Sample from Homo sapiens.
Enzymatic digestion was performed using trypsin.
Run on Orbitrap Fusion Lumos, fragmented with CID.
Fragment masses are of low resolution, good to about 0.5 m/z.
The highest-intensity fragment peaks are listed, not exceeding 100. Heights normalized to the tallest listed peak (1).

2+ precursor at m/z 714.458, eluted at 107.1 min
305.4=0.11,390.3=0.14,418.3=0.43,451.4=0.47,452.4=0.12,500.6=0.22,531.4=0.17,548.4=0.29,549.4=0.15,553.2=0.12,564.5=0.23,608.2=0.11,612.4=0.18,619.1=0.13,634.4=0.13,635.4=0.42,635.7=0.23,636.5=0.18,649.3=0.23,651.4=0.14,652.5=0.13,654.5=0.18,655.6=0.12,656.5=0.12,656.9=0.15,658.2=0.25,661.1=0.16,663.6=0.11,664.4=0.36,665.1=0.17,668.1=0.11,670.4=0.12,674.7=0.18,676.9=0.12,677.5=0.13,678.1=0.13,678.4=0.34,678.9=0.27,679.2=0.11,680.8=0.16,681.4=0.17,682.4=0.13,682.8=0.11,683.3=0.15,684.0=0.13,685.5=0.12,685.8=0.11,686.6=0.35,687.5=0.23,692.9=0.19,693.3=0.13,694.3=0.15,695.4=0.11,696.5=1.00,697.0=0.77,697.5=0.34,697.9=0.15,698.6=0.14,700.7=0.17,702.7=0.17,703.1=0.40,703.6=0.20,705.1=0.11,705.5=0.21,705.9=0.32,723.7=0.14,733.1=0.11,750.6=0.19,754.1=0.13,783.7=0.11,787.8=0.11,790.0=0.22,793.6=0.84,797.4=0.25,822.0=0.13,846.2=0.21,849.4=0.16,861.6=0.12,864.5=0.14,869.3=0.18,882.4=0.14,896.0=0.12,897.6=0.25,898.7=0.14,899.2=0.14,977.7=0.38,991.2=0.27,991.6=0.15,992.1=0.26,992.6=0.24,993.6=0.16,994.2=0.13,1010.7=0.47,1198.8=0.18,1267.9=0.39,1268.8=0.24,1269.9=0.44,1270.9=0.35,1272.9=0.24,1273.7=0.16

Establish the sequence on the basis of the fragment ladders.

The precursor at m/z 714.458 with charge 2+ has a neutral mass of 1426.901 Da.

Start at 19.018 (water plus a proton) and follow the y series from the C-terminus:
y1 451.4: +432.4 = K(+304.21)
y2 564.5: +113.1 = L/I
y3 635.4: +70.9 = A
y4 750.6: +115.2 = D
y5 897.6: +147.0 = F
y6 1010.7: +113.1 = L/I
Gap from the last y ion to MH+: 417.2 = L/I with the terminal +304.21

Stepping through the b ions from the N-terminus, beginning from a proton (1.007):
b1 418.3: +417.3 = L/I with the terminal +304.21
b2 531.4: +113.1 = L/I
b3 678.4: +147.0 = F
b4 793.6: +115.2 = D
b5 864.5: +70.9 = A
b6 977.7: +113.2 = L/I
Step from the last b ion to MH+ less water: 432.2 = K(+304.21)

Spectrum assigned to (+304.21)-IIFDALK(+304.21) (calc. 1426.904 Da). The steps do not tell L from I, so the letters chosen there are not shown by the ladders.

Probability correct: 0.99
Annotation:
390.3,a1
418.3,b1
451.4,y1
452.4,y1 iso1
531.4,b2
564.5,y2
635.4,y3
678.4,b3
705.9,precursor-H2O++
750.6,y4
793.6,b4
864.5,b5
897.6,y5
898.7,y5 iso1
977.7,b6
1010.7,y6